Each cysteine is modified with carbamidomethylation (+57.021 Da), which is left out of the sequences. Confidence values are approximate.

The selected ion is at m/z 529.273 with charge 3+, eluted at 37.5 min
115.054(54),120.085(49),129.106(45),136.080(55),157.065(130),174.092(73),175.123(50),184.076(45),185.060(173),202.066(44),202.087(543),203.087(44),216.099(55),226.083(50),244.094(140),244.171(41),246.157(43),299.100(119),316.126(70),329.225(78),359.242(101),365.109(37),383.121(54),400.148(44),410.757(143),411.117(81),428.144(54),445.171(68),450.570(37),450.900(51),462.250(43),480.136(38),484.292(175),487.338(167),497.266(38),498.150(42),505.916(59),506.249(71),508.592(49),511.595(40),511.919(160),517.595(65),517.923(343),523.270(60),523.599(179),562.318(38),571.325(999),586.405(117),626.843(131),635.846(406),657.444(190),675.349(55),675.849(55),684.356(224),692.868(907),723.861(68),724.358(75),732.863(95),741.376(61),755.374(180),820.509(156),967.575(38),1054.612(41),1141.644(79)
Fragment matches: 246.157 [y2 +AR] | 359.242 [y3 +L] | 487.338 [y4 +K] | 244.171 [y4 2+] | 586.405 [y5 +V] | 657.444 [y6 +A] | 329.225 [y6 2+] | 820.509 [y7 +Y] | 410.757 [y7 2+] | 967.575 [y8 +F] | 484.292 [y8 2+] | 1054.612 [y9 +S] | 1141.644 [y10 +S] | 571.325 [y10 2+] | 635.846 [y11 2+ +E] | 692.868 [y12 2+ +N] | 462.250 [y12 3+] | 316.126 [b3 +SNN] | 445.171 [b4 +E] | 562.318 [y10-H2O 2+] | 626.843 [y11-H2O 2+] | 684.356 [y12-NH3 2+] | 741.376 [y13-NH3 2+] | 299.100 [b3-NH3] | 428.144 [b4-NH3] | 523.270 [p-H2O 3+] | 523.599 [p-NH3 3+] | 216.099 [internal-NE-CO] | 226.083 [internal-NE-H2O] | 244.094 [internal-NE]
Ranking: {"SNNESSFYAVKLAR": "99%"}
Monoisotopic mass: 1584.7896 Da | Protein: Pre-mRNA-processing factor 39 (PRPF39, Q86UA1) | Order not fixed by the main ion series: S1-N2, A13-R14

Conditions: Sample from Homo sapiens. The digest was prepared with trypsin. Ion dissociation was performed by HCD.